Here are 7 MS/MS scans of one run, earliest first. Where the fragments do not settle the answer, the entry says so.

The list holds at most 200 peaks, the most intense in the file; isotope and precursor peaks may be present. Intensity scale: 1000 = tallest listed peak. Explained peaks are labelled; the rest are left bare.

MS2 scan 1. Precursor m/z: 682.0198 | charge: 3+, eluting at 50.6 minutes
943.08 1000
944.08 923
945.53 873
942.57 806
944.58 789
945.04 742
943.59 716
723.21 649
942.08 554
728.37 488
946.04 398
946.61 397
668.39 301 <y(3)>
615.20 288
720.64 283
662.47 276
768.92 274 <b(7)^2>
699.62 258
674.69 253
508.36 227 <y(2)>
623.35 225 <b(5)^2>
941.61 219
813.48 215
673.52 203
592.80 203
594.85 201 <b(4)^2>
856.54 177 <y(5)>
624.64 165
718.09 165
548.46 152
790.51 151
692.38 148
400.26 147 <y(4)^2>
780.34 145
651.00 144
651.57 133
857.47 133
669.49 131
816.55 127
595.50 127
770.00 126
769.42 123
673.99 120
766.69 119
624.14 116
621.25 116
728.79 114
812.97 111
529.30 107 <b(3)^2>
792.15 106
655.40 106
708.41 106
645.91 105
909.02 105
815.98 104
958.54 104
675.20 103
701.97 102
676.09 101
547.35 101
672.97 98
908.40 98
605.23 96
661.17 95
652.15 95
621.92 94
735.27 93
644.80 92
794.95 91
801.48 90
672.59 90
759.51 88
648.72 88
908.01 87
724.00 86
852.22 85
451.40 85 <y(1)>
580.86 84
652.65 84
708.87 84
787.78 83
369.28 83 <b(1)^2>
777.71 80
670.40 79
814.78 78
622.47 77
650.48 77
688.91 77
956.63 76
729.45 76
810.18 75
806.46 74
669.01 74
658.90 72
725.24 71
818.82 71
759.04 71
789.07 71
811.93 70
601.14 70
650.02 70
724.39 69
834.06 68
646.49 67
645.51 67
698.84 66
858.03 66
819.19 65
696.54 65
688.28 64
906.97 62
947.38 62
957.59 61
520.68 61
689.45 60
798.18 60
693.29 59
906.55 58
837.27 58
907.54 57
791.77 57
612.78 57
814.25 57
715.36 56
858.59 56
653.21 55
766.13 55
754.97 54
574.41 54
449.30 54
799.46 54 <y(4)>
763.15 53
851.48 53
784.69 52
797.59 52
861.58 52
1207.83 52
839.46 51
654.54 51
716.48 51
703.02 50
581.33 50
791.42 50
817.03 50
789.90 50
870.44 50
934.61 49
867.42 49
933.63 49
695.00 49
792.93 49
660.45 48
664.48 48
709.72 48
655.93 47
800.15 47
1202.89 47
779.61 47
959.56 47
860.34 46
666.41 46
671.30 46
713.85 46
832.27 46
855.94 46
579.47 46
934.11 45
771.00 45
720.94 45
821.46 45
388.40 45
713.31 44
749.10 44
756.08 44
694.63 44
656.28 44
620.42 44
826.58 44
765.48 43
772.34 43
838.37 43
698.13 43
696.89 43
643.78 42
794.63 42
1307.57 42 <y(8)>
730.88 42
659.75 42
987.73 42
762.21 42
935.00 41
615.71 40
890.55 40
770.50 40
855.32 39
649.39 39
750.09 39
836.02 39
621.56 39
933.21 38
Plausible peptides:
1. (+304.21)-K(+304.21)C(+57.02)C(+57.02)MGMC(+57.02)GK(+304.21) (85%)
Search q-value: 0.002 | Observed mass: 2043.038 Da | Peptide ends: one end was not made by the enzyme

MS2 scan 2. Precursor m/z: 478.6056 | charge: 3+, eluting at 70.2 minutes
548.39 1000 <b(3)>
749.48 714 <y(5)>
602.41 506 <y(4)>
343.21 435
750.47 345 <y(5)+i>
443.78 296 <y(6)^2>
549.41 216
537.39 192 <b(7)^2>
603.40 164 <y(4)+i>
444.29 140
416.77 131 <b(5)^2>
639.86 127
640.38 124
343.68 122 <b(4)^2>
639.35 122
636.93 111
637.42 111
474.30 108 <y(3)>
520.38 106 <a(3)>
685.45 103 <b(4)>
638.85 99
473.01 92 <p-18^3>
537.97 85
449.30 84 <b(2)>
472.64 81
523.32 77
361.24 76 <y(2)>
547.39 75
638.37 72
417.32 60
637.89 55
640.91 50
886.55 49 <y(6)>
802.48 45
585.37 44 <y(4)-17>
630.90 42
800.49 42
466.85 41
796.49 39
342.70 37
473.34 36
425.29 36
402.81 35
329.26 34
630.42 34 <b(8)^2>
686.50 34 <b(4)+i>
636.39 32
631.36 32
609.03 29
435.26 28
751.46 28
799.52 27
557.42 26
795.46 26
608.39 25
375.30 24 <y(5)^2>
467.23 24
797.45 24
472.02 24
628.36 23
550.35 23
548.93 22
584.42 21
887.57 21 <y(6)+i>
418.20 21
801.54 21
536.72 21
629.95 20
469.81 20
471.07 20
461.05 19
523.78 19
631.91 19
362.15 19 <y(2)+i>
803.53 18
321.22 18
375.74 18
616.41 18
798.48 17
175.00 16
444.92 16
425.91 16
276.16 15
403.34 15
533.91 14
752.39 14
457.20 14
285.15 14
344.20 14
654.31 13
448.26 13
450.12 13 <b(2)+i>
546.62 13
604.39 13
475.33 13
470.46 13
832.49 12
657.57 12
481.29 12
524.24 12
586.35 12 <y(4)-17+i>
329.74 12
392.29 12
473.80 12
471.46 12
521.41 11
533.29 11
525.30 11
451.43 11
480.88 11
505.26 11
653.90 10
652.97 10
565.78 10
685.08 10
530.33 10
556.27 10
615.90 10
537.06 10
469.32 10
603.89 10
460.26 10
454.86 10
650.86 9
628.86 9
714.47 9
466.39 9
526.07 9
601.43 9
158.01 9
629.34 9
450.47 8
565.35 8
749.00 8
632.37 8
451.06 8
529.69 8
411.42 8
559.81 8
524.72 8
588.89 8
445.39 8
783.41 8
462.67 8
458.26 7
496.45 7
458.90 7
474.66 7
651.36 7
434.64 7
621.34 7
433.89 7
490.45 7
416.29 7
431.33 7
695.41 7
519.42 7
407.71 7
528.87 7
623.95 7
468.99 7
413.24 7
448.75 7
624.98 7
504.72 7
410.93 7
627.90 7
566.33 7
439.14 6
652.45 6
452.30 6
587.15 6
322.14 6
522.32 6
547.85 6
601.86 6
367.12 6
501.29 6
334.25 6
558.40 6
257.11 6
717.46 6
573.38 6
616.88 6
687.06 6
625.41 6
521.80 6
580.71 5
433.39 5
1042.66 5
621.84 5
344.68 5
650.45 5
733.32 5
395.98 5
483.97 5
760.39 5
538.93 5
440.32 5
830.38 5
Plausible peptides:
1. (+304.21)-SGVHFQLWR (99%)
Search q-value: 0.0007 | Observed mass: 1432.795 Da | Peptide ends: one end was not made by the enzyme

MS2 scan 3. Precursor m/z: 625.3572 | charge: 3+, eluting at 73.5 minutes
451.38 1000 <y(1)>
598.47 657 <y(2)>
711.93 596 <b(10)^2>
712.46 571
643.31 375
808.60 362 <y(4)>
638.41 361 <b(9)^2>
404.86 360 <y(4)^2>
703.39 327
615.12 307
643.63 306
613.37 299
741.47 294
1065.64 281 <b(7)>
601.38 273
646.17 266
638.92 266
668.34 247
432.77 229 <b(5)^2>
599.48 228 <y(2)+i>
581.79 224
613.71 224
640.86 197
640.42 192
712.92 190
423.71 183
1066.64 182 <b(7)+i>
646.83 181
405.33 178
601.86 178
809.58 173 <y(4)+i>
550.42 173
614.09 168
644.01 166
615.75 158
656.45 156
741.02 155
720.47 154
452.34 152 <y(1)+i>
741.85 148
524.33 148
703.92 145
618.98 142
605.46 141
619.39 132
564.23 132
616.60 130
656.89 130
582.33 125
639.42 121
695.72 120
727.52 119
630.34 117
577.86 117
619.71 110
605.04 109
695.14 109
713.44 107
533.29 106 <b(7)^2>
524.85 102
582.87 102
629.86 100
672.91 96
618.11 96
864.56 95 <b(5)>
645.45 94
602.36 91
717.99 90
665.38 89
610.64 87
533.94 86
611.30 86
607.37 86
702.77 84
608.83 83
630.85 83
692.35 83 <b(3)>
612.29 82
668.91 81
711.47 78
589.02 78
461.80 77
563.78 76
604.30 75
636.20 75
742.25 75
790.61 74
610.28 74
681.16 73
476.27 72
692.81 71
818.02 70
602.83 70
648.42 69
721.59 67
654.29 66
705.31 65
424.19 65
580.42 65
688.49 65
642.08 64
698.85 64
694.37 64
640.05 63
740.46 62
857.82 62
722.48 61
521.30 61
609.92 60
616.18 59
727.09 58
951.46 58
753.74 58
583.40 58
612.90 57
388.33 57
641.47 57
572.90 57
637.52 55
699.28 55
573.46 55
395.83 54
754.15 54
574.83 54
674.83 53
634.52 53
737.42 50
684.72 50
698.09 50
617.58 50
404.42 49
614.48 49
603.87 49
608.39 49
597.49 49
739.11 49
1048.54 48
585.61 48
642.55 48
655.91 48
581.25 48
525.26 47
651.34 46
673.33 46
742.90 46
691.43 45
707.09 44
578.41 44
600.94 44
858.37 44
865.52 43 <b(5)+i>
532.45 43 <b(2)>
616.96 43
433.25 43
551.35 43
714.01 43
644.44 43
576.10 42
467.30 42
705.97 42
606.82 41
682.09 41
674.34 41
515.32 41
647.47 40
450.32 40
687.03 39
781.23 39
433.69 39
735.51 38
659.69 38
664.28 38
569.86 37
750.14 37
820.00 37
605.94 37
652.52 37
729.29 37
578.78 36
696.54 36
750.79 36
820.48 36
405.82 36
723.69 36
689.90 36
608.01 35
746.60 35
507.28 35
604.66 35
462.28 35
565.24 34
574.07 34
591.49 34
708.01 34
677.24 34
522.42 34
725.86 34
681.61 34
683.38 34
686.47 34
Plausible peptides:
1. (+304.21)-VQC(+57.02)TASNPLFK(+304.21) via the M+1 peak (99%)
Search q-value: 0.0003 | Observed mass: 1873.050 Da (M+1 peak)

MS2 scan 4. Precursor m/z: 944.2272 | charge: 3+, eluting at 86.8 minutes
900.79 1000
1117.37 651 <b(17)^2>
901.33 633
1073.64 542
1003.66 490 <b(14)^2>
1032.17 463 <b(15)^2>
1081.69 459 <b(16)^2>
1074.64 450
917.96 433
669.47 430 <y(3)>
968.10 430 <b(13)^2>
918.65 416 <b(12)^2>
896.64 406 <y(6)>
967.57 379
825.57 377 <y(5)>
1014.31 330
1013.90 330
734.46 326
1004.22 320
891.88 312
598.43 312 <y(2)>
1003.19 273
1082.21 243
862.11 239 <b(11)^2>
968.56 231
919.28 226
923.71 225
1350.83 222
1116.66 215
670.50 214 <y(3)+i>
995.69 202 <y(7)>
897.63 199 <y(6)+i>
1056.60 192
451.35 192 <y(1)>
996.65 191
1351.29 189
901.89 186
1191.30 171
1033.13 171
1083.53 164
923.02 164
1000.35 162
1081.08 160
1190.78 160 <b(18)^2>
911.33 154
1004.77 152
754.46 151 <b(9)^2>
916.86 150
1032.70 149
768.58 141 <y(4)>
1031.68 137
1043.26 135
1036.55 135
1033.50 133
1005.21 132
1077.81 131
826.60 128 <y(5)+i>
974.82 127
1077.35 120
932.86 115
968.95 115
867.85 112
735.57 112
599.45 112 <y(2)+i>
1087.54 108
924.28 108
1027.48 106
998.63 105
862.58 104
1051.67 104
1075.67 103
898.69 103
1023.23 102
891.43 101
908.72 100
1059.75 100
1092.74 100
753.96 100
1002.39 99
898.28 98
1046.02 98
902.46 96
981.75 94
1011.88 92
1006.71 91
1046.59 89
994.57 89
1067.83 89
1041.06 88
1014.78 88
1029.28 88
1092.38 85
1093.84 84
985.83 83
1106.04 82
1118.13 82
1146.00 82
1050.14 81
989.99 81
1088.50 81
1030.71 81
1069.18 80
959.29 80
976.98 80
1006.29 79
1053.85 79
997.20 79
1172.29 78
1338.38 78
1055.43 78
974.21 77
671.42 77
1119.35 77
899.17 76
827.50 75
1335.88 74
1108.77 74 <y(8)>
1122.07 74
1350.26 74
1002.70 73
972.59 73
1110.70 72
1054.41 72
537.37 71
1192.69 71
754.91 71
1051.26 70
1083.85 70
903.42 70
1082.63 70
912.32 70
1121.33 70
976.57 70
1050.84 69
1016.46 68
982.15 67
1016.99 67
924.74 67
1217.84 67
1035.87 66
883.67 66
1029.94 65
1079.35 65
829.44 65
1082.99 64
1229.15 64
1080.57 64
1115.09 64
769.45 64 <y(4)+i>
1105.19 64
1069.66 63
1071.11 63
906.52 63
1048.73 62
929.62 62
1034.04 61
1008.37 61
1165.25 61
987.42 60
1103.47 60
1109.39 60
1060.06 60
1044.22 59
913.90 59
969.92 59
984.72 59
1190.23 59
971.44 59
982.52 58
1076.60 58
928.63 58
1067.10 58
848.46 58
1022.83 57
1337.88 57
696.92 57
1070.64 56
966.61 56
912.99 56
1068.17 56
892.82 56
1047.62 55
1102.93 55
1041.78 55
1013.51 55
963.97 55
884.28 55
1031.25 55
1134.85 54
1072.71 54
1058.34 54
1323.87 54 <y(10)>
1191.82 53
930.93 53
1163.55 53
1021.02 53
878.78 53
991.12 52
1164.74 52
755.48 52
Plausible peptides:
1. (+304.21)-K(+304.21)VQ(+0.98)GGALEDSQLVAGVAFK(+304.21) (60%)
2. (+304.21)-K(+304.21)VQGGALEDSQ(+0.98)LVAGVAFK(+304.21) (20%)
3. (+304.21)-K(+304.21)VQGGALEDSQLVAGVAFK(+304.21) via the M+1 peak (10%)
Observed mass: 2829.660 Da

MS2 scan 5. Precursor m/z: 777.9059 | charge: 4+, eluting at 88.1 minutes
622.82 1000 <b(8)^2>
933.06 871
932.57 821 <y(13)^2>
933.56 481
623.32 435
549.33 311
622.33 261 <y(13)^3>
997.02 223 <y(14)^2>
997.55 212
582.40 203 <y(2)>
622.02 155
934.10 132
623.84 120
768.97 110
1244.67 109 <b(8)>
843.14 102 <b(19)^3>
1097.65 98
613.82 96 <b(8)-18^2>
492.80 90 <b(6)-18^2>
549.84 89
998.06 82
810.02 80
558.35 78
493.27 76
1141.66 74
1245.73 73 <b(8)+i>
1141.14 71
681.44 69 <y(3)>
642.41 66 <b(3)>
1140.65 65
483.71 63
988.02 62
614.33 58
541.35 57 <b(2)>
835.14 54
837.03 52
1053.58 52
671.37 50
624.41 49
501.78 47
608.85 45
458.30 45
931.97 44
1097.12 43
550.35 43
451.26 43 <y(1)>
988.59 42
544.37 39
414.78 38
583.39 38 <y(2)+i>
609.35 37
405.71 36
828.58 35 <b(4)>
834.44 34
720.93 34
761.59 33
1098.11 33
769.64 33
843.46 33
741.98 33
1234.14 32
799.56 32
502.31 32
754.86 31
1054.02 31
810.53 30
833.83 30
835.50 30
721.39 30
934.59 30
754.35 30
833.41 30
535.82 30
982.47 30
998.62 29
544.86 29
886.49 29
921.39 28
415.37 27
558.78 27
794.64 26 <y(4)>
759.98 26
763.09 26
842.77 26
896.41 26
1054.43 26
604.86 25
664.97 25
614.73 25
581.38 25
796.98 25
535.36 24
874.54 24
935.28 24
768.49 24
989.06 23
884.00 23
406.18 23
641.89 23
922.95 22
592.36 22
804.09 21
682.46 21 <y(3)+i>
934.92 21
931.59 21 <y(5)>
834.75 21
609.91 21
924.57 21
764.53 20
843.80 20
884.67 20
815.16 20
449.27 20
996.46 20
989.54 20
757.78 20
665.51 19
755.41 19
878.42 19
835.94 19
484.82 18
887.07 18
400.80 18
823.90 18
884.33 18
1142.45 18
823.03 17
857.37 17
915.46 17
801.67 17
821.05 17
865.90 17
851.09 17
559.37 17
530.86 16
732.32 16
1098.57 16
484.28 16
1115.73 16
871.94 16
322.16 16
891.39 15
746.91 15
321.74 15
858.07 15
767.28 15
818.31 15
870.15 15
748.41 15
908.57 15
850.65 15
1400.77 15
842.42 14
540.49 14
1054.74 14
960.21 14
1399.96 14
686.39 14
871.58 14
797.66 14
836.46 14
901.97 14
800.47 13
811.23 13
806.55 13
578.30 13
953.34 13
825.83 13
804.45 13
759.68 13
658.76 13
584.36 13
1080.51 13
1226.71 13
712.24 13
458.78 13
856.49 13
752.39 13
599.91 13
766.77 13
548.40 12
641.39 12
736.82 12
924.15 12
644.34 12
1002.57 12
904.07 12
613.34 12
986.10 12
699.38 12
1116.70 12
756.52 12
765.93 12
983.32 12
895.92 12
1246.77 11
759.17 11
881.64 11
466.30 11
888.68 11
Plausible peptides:
1. (+304.21)-VHTWSSLEPVC(+57.02)SC(+57.02)VTEHLVMK(+304.21) via the M+1 peak (99%)
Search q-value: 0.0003 | Observed mass: 3107.594 Da (M+1 peak)

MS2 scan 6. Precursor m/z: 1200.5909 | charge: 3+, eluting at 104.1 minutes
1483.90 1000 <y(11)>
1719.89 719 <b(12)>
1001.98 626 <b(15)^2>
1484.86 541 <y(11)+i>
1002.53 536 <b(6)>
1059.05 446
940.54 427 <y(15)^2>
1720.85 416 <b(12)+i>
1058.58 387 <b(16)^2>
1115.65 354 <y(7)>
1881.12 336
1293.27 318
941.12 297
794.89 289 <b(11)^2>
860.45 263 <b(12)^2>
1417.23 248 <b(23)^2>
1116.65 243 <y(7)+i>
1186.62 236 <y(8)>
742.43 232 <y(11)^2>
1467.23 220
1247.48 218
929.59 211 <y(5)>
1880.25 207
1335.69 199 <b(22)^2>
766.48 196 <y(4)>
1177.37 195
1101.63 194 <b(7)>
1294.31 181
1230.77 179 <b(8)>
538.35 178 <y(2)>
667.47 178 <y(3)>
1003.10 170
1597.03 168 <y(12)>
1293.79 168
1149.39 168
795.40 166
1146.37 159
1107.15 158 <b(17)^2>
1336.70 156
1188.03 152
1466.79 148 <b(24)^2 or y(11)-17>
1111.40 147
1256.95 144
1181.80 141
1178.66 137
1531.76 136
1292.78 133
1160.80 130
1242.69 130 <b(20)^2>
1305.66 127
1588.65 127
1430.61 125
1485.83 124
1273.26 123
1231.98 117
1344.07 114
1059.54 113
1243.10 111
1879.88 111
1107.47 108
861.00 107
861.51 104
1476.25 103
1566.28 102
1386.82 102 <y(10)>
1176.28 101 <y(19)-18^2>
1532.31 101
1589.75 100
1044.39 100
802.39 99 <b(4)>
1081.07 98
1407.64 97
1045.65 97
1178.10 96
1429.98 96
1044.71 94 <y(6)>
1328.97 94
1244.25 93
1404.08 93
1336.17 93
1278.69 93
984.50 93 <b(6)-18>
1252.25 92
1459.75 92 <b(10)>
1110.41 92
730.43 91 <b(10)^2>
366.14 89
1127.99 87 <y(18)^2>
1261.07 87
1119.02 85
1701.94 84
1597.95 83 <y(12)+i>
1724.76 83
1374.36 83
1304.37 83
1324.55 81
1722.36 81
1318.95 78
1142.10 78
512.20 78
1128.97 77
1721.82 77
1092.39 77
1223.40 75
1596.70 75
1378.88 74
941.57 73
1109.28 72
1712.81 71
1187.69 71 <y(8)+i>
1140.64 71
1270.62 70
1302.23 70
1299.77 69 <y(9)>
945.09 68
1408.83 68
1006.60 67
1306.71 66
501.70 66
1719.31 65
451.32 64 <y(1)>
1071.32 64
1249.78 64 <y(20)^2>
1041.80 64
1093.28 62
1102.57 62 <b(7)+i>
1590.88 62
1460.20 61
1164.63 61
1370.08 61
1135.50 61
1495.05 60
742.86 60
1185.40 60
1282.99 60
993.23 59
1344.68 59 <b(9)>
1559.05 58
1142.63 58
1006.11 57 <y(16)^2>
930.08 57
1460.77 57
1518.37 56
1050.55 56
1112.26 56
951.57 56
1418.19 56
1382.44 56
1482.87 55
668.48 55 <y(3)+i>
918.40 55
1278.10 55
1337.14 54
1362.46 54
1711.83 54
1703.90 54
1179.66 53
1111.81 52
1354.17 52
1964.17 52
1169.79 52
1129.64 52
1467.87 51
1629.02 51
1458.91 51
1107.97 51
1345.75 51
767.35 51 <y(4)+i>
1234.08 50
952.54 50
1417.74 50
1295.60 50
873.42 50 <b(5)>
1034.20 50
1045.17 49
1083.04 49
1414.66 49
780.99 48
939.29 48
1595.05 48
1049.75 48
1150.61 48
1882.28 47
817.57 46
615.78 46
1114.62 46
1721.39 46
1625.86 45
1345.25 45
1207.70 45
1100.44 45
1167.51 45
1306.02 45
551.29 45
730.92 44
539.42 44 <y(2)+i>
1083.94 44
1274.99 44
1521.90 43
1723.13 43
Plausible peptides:
1. (+304.21)-SHC(+57.02)LAEVENDEMPADLPSLAADYVESK(+304.21) via the M+1 peak (85%)
Observed mass: 3598.751 Da (M+1 peak)

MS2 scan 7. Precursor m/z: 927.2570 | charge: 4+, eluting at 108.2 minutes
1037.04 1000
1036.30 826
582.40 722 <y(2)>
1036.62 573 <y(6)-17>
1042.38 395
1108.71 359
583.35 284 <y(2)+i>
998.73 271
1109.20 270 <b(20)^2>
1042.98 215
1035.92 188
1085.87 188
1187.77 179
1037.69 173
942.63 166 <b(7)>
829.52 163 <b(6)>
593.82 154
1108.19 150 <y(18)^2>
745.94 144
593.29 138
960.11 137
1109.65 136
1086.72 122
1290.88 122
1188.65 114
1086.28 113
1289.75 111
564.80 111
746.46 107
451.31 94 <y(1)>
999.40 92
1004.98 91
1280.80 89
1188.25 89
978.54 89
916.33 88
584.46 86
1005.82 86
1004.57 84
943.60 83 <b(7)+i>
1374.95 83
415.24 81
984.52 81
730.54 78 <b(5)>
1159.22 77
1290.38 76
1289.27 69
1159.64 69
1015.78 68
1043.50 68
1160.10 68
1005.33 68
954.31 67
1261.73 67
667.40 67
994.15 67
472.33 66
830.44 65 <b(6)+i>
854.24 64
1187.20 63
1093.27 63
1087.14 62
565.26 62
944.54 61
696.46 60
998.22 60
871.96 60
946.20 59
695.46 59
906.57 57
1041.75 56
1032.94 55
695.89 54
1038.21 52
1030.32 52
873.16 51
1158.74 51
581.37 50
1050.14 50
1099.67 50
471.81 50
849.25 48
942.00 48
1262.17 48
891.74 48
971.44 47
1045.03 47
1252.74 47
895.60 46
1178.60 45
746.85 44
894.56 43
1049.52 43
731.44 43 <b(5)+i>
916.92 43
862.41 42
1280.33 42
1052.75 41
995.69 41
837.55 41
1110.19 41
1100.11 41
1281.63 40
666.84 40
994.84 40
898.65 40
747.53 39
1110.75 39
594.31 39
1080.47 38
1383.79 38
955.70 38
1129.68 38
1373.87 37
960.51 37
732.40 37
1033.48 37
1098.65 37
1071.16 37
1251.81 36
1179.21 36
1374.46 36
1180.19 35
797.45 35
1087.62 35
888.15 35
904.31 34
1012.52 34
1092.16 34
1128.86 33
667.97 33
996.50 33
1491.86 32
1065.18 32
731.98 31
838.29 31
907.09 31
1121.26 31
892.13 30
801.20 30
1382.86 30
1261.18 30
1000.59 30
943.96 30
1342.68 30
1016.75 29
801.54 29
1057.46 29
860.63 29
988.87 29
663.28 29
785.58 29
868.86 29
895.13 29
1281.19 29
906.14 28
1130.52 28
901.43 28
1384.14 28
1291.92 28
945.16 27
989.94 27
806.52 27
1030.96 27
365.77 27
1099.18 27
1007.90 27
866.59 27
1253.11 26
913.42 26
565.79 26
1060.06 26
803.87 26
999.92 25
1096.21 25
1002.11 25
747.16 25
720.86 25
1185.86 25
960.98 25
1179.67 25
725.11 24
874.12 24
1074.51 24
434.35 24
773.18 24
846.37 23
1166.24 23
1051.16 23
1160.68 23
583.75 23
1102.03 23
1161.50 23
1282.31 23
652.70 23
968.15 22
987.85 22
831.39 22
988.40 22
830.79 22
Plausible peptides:
1. (+304.21)-EPAGAVIWGFGTPGATVTVTLHQGQETIMK(+304.21) via the M+1 peak (85%)
Observed mass: 3704.999 Da (M+1 peak)

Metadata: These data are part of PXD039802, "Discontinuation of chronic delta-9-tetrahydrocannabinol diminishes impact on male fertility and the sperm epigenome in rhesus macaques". Species: Macaca mulatta. Experimental condition: run type: fraction series; material: seminal fluid; mixed conditions: pre-THC, moderate THC, heavy THC and post-discontinuation samples plus pooled reference. The peptides result from digestion with trypsin. Measurements were performed with Orbitrap Fusion as the instrument. MS2 resolution: low (0.5 m/z tolerance).